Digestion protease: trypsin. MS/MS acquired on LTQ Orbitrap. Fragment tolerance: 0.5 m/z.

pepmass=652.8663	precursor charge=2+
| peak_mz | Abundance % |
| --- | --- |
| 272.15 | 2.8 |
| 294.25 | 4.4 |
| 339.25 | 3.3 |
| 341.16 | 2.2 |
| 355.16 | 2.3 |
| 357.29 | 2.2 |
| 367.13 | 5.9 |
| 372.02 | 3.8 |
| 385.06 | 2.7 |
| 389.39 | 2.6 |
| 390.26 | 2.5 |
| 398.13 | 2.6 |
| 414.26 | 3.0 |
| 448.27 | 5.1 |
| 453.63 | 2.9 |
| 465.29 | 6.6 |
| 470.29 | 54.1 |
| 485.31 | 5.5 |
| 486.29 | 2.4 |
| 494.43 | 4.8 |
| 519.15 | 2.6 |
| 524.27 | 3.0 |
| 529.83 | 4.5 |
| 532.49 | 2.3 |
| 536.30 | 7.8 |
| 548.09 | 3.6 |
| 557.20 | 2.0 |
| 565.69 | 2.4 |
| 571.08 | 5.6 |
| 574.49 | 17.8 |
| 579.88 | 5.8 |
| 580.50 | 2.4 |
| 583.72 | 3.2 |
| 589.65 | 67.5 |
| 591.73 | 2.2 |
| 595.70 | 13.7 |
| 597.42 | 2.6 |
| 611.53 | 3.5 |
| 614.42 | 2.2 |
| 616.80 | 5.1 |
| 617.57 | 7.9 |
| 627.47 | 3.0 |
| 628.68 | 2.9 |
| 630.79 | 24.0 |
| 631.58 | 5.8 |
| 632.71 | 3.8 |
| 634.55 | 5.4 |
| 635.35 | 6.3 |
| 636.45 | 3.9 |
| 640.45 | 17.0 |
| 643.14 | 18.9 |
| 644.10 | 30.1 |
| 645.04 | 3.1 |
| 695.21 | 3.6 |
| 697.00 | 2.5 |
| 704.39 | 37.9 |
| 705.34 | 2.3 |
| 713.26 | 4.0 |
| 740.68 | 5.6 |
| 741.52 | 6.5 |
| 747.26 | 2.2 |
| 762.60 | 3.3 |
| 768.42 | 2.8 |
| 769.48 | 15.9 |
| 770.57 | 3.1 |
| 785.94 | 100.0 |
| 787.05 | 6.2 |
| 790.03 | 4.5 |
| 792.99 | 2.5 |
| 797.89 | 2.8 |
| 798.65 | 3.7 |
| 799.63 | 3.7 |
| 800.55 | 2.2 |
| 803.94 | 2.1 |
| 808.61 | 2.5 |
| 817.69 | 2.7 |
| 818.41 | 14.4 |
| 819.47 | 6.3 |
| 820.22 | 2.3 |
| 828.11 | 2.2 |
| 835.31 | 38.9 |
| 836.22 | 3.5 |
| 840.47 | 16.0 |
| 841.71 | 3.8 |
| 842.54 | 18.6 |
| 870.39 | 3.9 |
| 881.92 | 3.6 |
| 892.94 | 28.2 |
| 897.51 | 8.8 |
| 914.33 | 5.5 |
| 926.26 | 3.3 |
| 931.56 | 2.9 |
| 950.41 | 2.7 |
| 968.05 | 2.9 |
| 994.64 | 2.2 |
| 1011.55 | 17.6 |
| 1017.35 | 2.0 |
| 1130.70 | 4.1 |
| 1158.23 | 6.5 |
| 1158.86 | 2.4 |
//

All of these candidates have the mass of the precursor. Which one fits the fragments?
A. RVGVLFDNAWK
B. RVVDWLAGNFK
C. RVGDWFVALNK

B, sequence RVVDWLAGNFK.

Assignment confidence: firm
Interpreted peaks:
y_2	294.25
b_3	355.16
y_4-NH3	448.27
y_4	465.29
b_4	470.29
y_5	536.30
precursor-H2O(2+)	644.10
b_6	769.48
b_6 iso1	770.57
y_7-NH3	818.41
y_7-NH3 iso1	819.47
y_7	835.31
y_7 iso1	836.22
b_7	840.47
b_8	897.51
y_8	950.41
b_9	1011.55